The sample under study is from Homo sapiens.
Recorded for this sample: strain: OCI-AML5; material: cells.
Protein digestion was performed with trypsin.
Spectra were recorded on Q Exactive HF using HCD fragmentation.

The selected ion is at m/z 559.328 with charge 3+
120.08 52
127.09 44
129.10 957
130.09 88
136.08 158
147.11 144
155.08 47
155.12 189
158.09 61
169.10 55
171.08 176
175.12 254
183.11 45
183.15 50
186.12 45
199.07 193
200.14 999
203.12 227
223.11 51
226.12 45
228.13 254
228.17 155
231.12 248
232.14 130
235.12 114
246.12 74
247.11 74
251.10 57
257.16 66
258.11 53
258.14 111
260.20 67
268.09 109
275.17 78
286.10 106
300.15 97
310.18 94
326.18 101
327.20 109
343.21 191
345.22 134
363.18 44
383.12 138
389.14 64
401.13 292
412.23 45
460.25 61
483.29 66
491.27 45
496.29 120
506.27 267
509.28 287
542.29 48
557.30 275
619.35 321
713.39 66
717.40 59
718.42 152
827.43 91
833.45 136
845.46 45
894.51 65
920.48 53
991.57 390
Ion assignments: 147.11 y(1) +K | 275.17 y(2) +Q | 412.23 y(3) +H | 509.28 y(4) +P | 894.51 y(8) | 991.57 y(9) +P | 496.29 y(9) 2+ | 228.13 b(2) +[+57.0215]-GL | 327.20 b(3) +V | 343.21 b(6) 2+ +MVK | 129.10 y(1)-H2O | 130.09 y(1)-NH3 | 257.16 y(2)-H2O | 258.14 y(2)-NH3 | 491.27 y(4)-H2O | 200.14 a(2) | 363.18 int PHQ | 483.29 int PGSIK
Plausible peptides:
1. [+57.0215]-GLVMVKPGSIKPHQK: 70%
Measured neutral mass: 1674.962 Da